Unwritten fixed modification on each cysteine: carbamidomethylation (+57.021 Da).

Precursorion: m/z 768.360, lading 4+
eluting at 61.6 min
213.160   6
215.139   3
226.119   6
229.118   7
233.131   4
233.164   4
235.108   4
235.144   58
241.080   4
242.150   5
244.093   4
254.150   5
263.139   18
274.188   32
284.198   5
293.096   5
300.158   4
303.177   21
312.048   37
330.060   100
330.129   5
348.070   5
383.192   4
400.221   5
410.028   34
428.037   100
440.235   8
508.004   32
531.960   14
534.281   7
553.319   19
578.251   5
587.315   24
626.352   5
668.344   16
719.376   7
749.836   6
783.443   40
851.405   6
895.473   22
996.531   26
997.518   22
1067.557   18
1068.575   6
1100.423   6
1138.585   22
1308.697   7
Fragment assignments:
303.177 y2+
440.235 y3+
553.319 y4+
668.344 y5+
895.473 y7+
1067.557 y9+
534.281 y9++
1138.585 y10+
1308.697 y12+
213.160 b2+
1100.423 b9+
242.150 internal GLA
284.198 internal IGL
330.129 internal VDD
400.221 internal ATQV
Proposed peptide: IVDDM(ox)FDTM(ox)YAEEGIGLAATQVDIHQR
Confidence: 90%
Other possibilities: none
Calculated mass: 3069.4060 Da; Share of listed intensity explained: 21%; Backbone bonds with an ion: 10 of 26; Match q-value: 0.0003; Organism: Klebsiella pneumoniae; Order not fixed by the main ion series: I1-V2, D3-M9, Y10-I15, G16-L17, A19-T20, Q21-V22, Q26-R27

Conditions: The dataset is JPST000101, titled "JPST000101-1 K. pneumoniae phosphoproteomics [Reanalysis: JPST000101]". Sampled organism(s): Klebsiella pneumoniae. Phosphoproteomics of bacteria using a phosphopeptide enrichment protocol designed to identify over 1000 phosphopeptides from a single bacterial sample, used to define serine/threonine phosphorylation motifs. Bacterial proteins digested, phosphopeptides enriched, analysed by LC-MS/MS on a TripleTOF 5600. The sample: extract: phosphopeptide enrichment. Enzymatic digestion was performed using trypsin. Acquisition instrument: TripleTOF 5600.